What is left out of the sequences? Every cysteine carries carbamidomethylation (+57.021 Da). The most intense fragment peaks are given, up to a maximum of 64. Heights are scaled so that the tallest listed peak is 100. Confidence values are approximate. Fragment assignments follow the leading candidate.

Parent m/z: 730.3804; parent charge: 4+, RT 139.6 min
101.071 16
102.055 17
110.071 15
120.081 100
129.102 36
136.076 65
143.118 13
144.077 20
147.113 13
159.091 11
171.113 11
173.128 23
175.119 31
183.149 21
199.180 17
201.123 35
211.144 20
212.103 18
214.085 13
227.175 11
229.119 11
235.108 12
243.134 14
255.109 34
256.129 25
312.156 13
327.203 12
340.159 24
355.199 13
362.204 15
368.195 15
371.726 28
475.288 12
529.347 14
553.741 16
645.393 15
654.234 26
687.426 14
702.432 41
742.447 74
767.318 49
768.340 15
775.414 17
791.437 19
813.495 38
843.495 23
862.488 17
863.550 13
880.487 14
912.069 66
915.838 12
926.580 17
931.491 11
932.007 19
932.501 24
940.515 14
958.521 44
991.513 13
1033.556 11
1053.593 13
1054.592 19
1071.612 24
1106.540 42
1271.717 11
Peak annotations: 101.07: imm(Q), 102.06: imm(E), 120.08: imm(F), 129.10: y1-H2O, 147.11: y1, 201.12: y2-NH3, 256.13: TPG internal, 340.16: PNQ internal, 362.20: y4, 371.73: y8++, 475.29: y5, 645.39: y7, 654.23: b5, 742.45: y8, 767.32: b6, 843.50: y9, 940.52: y10-H2O, 958.52: y10, 1053.59: y11-H2O, 1054.59: y11-NH3, 1071.61: y11, 1271.72: y13
Proposed peptides:
* FM(ox)CAQLPNQVLESISIIDTPGILSGAK: 0.90
Modified residues: oxidation on M2; Backbone bonds with an ion: 11 of 26; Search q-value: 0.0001; From protein: EH domain-containing protein 2 (Ehd2, Q8BH64); Taxon: Mus musculus; Order taken from the database: F1-Q5, P7-I14, S15-I16, G21-I22, S24-A26

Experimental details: Sample from Mus musculus. Sample conditions: genotype: wild type; material: lung; extract: integral membrane fraction (carbonate-extracted); time: adult. For digestion, trypsin was used.